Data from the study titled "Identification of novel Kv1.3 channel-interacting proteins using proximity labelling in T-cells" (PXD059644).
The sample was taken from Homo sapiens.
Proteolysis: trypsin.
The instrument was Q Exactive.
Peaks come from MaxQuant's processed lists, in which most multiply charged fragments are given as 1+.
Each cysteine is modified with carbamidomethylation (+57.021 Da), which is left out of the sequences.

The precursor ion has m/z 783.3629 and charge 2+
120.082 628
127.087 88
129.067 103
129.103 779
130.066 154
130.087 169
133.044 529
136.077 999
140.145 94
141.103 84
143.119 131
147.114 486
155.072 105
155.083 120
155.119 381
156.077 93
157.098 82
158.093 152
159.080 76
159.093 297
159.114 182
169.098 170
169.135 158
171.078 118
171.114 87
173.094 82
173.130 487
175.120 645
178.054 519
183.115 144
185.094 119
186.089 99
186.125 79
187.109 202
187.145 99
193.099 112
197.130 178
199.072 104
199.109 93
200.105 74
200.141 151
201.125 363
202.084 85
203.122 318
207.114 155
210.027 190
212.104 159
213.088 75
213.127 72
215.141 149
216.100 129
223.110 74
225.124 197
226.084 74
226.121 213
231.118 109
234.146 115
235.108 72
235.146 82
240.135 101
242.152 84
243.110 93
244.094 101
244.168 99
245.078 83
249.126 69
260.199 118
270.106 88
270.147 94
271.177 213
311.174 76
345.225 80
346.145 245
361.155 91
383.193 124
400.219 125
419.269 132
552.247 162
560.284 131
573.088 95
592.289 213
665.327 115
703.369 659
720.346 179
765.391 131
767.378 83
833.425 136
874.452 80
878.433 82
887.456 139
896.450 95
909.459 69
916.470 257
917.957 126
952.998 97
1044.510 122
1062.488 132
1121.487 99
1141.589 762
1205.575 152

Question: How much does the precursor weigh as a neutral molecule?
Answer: The m/z less the proton mass (1.00728), all multiplied by 2, is 1564.711 Da.

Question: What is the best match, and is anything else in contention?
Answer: {"SLCPQM[Oxidation]LQGSSWR": "99%"}

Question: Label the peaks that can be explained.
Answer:
immonium C(cam)	133.044
y1-NH3	158.093
immonium W	159.093
a2	173.130
y1	175.120
b2-H2O	183.115
b2	201.125
b3	361.155
y5	592.289
y6	720.346
y7	833.425
y8-CH4SO	916.470
y10	1205.575

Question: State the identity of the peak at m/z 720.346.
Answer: mz=720.346; ion=y6; description=the last 6 residues (QGSSWR), charge 1+

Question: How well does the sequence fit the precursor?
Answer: The theoretical m/z is 783.3636, which gives an error of -0.9 ppm.